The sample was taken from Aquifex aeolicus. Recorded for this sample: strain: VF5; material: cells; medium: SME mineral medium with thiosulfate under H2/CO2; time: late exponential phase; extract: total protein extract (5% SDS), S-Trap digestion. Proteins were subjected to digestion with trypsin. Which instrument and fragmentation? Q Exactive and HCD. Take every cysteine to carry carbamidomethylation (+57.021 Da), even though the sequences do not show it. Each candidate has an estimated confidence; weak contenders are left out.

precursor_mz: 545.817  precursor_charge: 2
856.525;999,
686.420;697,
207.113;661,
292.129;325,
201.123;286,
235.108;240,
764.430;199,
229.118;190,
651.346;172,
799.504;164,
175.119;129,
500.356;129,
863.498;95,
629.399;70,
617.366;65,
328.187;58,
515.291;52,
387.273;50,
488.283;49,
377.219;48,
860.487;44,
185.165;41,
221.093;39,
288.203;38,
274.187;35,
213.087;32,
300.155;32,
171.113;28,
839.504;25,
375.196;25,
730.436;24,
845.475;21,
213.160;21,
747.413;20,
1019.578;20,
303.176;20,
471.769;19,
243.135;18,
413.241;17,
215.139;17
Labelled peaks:
171.113  int GL
175.119  y1
185.165  int LV-CO
207.113  a2
213.160  int LV
215.139  int EL-CO
221.093  int YG
235.108  b2
243.135  int EL
274.187  y2
292.129  b3
300.155  int LGE
387.273  y3
413.241  int LGEL
500.356  y4
629.399  y5
686.420  y6
799.504  y7
839.504  y8-NH3
856.525  y8
Possible sequences:
#1 AYGLGELLVR [99%]
PTMs: none
Elemental formula: C50H83N13O14
Calculated mass: 1089.6182 Da
Matched intensity: 72%
Cleavages seen: 8 of 9
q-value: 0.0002
Taxon: Aquifex aeolicus